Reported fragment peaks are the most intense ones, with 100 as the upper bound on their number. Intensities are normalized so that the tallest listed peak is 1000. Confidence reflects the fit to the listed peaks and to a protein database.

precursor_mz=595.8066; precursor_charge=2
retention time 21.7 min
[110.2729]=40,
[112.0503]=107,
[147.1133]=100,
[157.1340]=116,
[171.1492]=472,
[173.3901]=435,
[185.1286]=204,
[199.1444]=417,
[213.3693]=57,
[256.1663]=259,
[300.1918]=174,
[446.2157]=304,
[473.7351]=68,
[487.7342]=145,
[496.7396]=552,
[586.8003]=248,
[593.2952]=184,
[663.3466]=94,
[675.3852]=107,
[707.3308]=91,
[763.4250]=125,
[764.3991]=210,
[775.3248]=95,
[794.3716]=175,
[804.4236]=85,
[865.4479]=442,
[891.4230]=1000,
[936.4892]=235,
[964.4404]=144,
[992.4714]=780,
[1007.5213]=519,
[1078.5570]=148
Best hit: VVTPSNPYDAK, 0.99
Modifications: none
Precursor error: +0.6 ppm
Source protein: Pyruvate dehydrogenase E1 component subunit beta (pdhB, A0A0D8FUC0)
Position in protein: 145-155
Taxon: Ferrimicrobium acidiphilum
Precursor neutral mass: 1189.599 Da
Residues whose order the peaks leave open: S5-N6, P7-A10
Interpreted peaks: y1 at 147.1133, y5 at 593.2952, y7 at 794.3716, y8 at 891.4230, y8^2 at 446.2157, y9 at 992.4714, y9^2 at 496.7396, b2 at 199.1444, b3 at 300.1918, y9-H2O^2 at 487.7342, a2 at 171.1492, prec-H2O^2 at 586.8003
Likely co-fragmented peptide: LAAATTNSAMIK [z=2] - b2 at 185.1286, b3 at 256.1663, y6 at 663.3466, y7 at 764.3991, y8 at 865.4479, y9 at 936.4892, y10 at 1007.5213, y11 at 1078.5570

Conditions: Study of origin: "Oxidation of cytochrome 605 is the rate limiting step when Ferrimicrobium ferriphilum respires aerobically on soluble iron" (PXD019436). Species sampled: Ferrimicrobium acidiphilum DSM 19497. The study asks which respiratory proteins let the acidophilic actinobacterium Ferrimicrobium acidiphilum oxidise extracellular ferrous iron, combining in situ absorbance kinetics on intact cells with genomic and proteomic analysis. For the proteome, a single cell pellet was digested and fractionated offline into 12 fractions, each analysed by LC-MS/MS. Sample conditions: run type: fraction series; strain: DSM 19497; material: cells; fraction: basic reverse phase fraction 01. Proteins were proteolysed with trypsin. The spectra come from Orbitrap Fusion, and fragmentation was by HCD.